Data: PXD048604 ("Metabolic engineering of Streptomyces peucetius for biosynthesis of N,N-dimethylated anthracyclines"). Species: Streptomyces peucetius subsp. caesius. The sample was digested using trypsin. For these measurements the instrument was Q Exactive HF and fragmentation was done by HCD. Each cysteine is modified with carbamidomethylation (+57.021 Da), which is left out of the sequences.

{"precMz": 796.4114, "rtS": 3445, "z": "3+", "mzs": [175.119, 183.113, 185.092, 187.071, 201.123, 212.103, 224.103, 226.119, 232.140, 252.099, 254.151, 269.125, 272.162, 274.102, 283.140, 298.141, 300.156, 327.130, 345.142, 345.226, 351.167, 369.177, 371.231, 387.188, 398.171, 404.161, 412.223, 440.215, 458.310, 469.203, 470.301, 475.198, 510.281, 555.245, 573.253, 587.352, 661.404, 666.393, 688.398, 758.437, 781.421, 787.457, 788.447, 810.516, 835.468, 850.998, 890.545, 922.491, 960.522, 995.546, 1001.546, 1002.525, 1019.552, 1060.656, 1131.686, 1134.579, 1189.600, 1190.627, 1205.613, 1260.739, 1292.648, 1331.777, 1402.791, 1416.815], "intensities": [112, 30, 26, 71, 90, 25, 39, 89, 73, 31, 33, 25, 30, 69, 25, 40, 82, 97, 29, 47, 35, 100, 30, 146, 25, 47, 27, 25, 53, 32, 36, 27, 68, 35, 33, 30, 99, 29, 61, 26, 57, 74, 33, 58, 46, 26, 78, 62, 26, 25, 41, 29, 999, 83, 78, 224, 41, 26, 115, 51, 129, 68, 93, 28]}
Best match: DGPQASMNAIAAEAGITKPILYR
Assignment confidence: strong
Molecular formula: C104H171N29O33S
Matched intensity: 19%
Backbone bonds with an ion: 12 of 22
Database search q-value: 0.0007
Protein: TetR/AcrR family transcriptional regulator (OGH68_04590, A0ABY6I1H1)
Species: Streptomyces peucetius
Observed mass: 2386.212 Da
Residues the ladder does not order: D1-Q4, S6-M7, N8-A9, G15-I16, T17-K18, P19-Y22
What each peak is: 175.119 is y1, 661.404 is y5, 890.545 is y7, 1060.656 is y9, 1131.686 is y10, 1260.739 is y11, 1331.777 is y12, 666.393 is y12²⁺, 1402.791 is y13, 758.437 is y14²⁺, 850.998 is y16²⁺, 995.546 is y19²⁺, 398.171 is b4, 469.203 is b5, 252.099 is b3-H2O